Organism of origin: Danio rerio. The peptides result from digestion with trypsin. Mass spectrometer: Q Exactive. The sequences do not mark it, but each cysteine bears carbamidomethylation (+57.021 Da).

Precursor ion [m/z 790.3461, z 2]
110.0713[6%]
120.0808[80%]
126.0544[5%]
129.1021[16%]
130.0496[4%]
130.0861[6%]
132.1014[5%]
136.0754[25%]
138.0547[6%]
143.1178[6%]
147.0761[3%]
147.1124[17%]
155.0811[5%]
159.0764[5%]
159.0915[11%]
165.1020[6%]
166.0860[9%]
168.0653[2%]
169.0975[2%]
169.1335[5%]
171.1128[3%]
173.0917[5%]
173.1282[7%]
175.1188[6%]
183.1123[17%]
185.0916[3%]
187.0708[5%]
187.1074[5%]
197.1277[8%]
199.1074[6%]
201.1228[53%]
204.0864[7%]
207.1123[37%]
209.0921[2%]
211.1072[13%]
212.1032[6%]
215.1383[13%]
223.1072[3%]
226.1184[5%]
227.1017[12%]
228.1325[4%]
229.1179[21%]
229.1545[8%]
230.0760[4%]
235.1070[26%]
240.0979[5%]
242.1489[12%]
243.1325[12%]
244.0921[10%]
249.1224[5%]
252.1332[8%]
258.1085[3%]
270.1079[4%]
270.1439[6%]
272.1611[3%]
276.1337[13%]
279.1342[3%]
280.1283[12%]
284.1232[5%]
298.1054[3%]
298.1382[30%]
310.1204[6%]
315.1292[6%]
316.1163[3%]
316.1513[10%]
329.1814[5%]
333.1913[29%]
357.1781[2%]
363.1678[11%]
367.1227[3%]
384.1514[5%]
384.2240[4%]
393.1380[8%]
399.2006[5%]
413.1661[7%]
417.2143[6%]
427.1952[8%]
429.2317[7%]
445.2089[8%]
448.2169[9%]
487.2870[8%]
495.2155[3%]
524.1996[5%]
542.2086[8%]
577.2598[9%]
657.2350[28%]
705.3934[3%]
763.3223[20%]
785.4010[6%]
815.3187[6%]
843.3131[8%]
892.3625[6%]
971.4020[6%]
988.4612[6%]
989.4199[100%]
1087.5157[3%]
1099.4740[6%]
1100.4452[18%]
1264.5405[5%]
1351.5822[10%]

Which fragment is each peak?
147.1124 → y1+
333.1913 → y2+
448.2169 → y3+
577.2598 → y4+
763.3223 → y6+
892.3625 → y7+
989.4199 → y8+
495.2155 → y8++
1264.5405 → y10+
1351.5822 → y11+
229.1179 → b2+
316.1513 → b3+
129.1021 → y1-H2O+
130.0861 → y1-NH3+
971.4020 → y8-H2O+
1099.4740 → y9-H2O+
1100.4452 → y9-NH3+
211.1072 → b2-H2O+
298.1382 → b3-H2O+
445.2089 → b4-H2O+
201.1228 → a2+
159.0764 → internal EG-CO
169.0975 → internal VS-H2O
187.0708 → internal EG
187.1074 → internal VS
199.1074 → internal PE-CO
207.1123 → internal SF-CO
209.0921 → internal PE-H2O
226.1184 → internal QP
227.1017 → internal PE
235.1070 → internal SF
276.1337 → internal FQ
284.1232 → internal PEG
363.1678 → internal SFQ
413.1661 → internal PEGE
542.2086 → internal PEGEE
657.2350 → internal PEGEED
120.0808 → immonium F
159.0915 → immonium W

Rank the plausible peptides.
EVSFQPEGEEDWK [very strong]

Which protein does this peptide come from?
Complement component 1 Q subcomponent-binding protein, mitochondrial (c1qbp, F1R3F7), residues 196 to 208.